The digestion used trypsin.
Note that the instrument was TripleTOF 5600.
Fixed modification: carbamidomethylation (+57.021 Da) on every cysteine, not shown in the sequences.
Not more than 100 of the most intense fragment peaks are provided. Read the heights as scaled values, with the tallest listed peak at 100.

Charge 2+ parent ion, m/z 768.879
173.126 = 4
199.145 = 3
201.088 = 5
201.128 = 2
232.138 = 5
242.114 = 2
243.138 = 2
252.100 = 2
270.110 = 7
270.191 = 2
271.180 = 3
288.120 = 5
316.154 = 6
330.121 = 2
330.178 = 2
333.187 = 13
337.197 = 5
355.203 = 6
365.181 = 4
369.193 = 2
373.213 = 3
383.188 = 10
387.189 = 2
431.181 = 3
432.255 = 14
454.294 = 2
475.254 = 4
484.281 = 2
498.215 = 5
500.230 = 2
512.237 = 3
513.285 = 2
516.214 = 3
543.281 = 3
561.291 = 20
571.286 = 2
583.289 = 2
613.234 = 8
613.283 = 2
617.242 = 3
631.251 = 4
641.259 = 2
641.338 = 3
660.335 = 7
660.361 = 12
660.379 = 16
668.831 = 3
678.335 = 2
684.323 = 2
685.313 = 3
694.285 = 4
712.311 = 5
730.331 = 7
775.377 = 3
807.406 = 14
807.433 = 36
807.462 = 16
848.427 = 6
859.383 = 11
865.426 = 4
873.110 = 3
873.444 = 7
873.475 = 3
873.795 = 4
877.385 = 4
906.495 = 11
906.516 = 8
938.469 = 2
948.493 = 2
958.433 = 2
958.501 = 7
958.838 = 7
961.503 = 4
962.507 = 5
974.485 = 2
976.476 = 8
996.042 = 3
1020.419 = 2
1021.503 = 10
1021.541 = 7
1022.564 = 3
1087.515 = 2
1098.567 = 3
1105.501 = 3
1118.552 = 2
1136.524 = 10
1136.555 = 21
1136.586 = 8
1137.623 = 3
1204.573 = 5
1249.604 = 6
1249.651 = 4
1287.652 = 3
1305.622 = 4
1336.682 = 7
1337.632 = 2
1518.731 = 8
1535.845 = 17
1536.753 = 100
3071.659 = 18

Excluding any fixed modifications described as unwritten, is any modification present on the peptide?
Nope.

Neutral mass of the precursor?
1535.743 Da, obtained as 2 × (m/z − 1.00728).

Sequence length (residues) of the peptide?
Residue count: 14.

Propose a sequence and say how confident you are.
* EASLDDVFVEVTGR	99%

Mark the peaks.
201.088 → b2
232.138 → y2
270.110 → b3-H2O
288.120 → b3
316.154 → y3-NH3
333.187 → y3
383.188 → b4-H2O
387.189 → internal ASLD
431.181 → internal SLDD
432.255 → y4
475.254 → internal VFVE
498.215 → b5-H2O
516.214 → b5
543.281 → y5-H2O
561.291 → y5
613.234 → b6-H2O
631.251 → b6
660.335 → y12-NH3^2
660.361 → y6
668.831 → y12^2
712.311 → b7-H2O
730.331 → b7
807.433 → y7
859.383 → b8-H2O
877.385 → b8
906.495 → y8
958.433 → b9-H2O
976.476 → b9
1021.541 → y9
1087.515 → b10-H2O
1105.501 → b10
1118.552 → y10-H2O
1136.555 → y10
1204.573 → b11
1249.651 → y11
1287.652 → b12-H2O
1305.622 → b12
1336.682 → y12
1536.753 → p